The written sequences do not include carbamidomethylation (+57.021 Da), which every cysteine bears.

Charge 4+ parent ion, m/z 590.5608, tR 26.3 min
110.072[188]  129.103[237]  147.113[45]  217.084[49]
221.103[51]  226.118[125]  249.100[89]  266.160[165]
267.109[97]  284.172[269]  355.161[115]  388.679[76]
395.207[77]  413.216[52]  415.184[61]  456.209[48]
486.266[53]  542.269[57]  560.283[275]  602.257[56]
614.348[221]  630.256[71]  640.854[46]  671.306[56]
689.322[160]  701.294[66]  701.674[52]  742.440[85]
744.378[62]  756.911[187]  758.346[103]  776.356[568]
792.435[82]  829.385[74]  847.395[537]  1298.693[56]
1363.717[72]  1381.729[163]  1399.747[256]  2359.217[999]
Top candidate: KKEEVKPQETTTLASEFEHK
Estimated confidence: 99%
Elemental formula: C103H167N27O36; Calculated mass: 2358.2067 Da; Intensity explained: 92%; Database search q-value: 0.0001; Order not fixed by the main ion series: E3-V5, P7-T11
Fragment annotation:
mz,ion
147.11,y1
284.17,y2
413.22,y3
560.28,y4
689.32,y5
776.36,y6
388.68,y6^2+
847.40,y7
701.67,y18^3+
744.38,y19^3+
129.10,b2^2+
614.35,b5
742.44,b6
1298.69,b11
1399.75,b12
756.91,b13^2+
792.44,b14^2+
266.16,y2-18
395.21,y3-18
542.27,y4-18
671.31,y5-18
758.35,y6-18
829.39,y7-18
640.85,b11-18^2+
1381.73,b12-18
2359.22,precursor
226.12,int(PQ)
249.10,int(EH-18)
267.11,int(EH)
355.16,int(PQE)
456.21,int(PQET)
110.07,H immonium

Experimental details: This sample is of Arabidopsis thaliana origin. Enzyme used for proteolysis: trypsin. Acquisition was done on TripleTOF 5600.